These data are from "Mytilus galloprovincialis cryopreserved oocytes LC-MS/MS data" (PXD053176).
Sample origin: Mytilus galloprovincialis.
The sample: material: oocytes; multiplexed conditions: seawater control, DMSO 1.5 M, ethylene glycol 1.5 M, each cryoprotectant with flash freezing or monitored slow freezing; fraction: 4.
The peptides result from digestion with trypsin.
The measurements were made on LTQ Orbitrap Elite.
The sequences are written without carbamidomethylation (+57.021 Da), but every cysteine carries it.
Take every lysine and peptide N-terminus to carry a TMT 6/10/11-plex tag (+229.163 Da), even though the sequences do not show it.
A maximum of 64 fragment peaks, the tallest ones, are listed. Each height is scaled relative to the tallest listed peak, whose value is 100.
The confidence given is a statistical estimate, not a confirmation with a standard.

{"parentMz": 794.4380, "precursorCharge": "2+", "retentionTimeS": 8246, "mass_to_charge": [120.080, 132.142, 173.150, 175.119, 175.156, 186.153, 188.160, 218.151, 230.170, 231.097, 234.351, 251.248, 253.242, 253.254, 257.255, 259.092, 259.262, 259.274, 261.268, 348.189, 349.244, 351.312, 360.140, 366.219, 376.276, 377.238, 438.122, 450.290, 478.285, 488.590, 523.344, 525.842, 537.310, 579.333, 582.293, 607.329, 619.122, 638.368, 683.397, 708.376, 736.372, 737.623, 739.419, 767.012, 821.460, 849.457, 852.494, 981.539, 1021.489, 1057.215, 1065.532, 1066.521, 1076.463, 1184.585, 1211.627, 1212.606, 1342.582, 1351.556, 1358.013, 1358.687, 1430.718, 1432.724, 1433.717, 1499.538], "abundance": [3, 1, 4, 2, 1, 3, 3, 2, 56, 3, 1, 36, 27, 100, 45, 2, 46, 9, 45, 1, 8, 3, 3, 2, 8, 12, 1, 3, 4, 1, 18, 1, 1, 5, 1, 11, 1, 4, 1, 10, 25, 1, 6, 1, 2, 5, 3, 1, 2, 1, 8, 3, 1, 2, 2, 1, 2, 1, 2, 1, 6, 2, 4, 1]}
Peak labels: 120.080 [immonium F] | 230.170 [cleaved tag] | 349.244 [a1] | 360.140 [internal-TEE] | 376.276 [y1] | 377.238 [b1] | 450.290 [a2] | 478.285 [b2] | 523.344 [y2] | 579.333 [a3] | 607.329 [b3] | 638.368 [y3] | 708.376 [a4] | 736.372 [b4] | 739.419 [y4] | 821.460 [a5] | 849.457 [b5] | 852.494 [y5] | 981.539 [y6] | 1065.532 [b7] | 1211.627 [y8] | 1212.606 [b8]
Rank 1: FTEEITDFK - 99%
Modifications: only the fixed ones; Error: +1.1 ppm; Share of listed intensity explained: 35%; Backbone bonds with an ion: 8 of 8; Measured neutral mass: 1586.861 Da